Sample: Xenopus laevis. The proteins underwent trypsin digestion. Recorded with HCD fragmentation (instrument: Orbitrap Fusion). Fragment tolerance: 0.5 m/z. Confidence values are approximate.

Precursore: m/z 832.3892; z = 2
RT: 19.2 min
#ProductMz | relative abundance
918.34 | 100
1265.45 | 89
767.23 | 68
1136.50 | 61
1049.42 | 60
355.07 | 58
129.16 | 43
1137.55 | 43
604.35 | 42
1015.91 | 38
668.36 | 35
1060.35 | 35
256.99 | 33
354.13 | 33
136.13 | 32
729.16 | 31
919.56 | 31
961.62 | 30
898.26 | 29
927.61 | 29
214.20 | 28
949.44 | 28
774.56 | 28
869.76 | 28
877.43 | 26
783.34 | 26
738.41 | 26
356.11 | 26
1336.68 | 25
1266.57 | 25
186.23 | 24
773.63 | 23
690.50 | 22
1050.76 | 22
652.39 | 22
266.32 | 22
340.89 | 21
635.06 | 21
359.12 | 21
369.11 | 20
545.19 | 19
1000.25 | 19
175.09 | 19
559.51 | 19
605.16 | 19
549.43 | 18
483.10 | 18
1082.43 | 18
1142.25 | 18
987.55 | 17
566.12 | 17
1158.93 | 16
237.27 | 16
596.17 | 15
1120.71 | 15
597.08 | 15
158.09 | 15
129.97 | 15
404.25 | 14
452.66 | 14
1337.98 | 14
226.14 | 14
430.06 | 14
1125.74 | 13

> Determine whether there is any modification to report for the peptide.
Nope.

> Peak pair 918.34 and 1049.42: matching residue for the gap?
The two peaks differ by 131.08; this matches methionine (M), residue mass 131.04.

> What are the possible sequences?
{"AAANAESMSGAVSVNER": "99%"}

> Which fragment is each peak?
[(918.34, "y9"), (1265.45, "y12"), (1136.50, "y11"), (1049.42, "y10"), (1137.55, "y11 M+1"), (604.35, "y5"), (1060.35, "b12"), (214.20, "b3"), (774.56, "y7"), (1336.68, "y13"), (1266.57, "y12 M+1"), (186.23, "a3"), (175.09, "y1"), (605.16, "y5 M+1"), (158.09, "y1-17")]

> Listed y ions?
y1, y5, y7, y9, y10, y11, y12 and y13.